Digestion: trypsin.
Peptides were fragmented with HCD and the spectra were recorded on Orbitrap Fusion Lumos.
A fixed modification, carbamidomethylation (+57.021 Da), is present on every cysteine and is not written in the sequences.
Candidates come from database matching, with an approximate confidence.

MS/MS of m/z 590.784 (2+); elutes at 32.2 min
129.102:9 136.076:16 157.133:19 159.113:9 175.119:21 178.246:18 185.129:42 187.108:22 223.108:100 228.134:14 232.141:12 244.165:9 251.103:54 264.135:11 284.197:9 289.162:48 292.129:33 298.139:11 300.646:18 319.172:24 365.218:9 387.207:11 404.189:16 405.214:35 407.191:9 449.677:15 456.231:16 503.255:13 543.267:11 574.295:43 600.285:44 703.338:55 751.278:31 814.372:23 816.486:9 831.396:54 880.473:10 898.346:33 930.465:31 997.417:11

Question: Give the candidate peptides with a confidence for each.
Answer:
1) SYVQEAVDNR - firm

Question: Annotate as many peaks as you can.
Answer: 136.08 imm Y, 175.12 y1, 223.11 a2, 228.13 int VQ, 251.10 b2, 289.16 y2, 404.19 y3, 503.26 y4, 574.30 y5, 703.34 y6, 814.37 y7-NH3, 831.40 y7, 930.47 y8